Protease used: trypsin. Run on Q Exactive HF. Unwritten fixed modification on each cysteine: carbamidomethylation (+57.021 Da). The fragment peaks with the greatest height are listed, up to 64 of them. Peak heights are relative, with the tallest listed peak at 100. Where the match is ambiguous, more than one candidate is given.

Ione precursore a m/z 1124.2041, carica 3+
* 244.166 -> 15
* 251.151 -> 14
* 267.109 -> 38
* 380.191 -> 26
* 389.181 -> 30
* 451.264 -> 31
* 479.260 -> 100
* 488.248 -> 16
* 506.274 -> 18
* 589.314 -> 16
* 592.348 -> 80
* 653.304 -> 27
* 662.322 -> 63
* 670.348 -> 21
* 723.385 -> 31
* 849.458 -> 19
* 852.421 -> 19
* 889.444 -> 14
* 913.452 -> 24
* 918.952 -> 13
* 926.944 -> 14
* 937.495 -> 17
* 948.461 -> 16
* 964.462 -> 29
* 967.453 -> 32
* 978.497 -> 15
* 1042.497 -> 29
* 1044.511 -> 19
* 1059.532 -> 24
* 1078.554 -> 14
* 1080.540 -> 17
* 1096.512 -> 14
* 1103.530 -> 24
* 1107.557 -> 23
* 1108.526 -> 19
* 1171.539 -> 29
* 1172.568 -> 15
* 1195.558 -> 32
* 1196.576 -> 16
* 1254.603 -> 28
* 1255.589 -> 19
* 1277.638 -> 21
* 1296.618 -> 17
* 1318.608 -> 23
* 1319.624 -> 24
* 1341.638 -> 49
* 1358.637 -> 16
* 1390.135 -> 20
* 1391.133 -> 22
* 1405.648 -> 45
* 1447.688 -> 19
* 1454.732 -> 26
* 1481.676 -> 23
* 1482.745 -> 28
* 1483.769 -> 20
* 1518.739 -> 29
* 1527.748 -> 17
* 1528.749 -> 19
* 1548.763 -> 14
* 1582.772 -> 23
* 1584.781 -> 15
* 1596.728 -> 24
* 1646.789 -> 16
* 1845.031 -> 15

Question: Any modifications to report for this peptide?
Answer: Yes; oxidation on M24 and oxidation on M26.

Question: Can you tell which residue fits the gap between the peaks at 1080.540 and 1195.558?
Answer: With a residue mass of 115.027, aspartate (D) matches the gap of 115.018.

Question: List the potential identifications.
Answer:
- VIEHIMEDLDTNADKQLSFEEFIM(ox)LM(ox)AR (very strong)

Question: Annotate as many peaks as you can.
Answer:
479.260	b4
592.348	b5
1405.648	y11
267.109	internal EH
1195.558	b10
967.453	b8
451.264	a4
723.385	b6
1171.539	y9
1518.739	y12
1042.497	y8
653.304	y5
1454.732	y12-CH4SO
380.191	internal IEH
913.452	y7
1596.728	b14
1481.676	b13
1318.608	y10
1390.135	y23++
852.421	b7
849.458	y7-CH4SO
506.274	y4
1296.618	b11
1080.540	b9
589.314	y5-CH4SO
1646.789	y13
251.151	internal HI
926.944	b16++

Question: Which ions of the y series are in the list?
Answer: y4, y5, y7, y8, y9, y10, y11, y12, y13 and y23.